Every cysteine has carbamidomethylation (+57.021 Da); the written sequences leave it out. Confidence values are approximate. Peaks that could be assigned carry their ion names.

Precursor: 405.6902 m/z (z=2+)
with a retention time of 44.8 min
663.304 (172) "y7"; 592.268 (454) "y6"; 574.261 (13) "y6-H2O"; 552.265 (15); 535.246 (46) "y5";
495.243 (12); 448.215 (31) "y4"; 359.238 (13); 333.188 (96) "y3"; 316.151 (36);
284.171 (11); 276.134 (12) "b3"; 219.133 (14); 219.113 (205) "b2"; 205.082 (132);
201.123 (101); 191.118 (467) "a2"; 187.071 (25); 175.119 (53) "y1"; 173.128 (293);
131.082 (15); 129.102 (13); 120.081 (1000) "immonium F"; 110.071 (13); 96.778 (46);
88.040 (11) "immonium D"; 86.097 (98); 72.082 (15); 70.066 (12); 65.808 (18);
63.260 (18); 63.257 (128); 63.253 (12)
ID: FAGSDSAR
Est. probability: 0.99
Modifications: none | Mass error: -1.2 ppm | Bonds covered: 6 of 7 | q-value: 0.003 | Precursor neutral mass: 809.366 Da | Cleavage: one end was not made by the enzyme | Residues the ladder does not order: S6-A7

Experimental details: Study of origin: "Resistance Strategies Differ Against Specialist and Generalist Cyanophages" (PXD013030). Proteolysis was carried out with trypsin. Instrument used: Q Exactive. Fragmentation used: HCD.